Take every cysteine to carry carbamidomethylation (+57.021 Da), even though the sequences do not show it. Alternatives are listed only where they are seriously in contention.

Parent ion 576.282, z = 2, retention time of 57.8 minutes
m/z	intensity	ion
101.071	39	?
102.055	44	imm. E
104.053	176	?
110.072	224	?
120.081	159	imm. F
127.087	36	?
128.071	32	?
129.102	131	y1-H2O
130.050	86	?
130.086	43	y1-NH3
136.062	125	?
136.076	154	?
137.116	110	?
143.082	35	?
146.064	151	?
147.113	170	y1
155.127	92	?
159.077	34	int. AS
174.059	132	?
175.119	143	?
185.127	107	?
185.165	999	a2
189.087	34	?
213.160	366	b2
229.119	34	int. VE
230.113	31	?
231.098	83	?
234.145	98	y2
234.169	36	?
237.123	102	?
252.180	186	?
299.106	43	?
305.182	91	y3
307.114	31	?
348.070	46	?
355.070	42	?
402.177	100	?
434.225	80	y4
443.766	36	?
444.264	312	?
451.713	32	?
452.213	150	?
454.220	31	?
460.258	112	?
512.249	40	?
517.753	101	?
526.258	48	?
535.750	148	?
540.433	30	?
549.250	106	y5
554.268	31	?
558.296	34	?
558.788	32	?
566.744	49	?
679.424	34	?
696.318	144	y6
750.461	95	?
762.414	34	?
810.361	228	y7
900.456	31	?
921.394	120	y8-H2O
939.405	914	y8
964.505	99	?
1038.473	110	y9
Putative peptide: LVENFDEASK
Est. probability: 0.99
PTMs: none
Monoisotopic mass: 1150.5506 Da
Matched intensity: 50%
Backbone bonds with an ion: 9 of 9
Order not fixed by the main ion series: none

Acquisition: The sample originates from Homo sapiens. Sample details: material: cells; strain: 143B.TK- and its rho0 derivative (mixed); method: SILAC labelling, Q Exactive; silac mix: rho0 cells versus parental 143B.TK- cells. Fragmentation = HCD.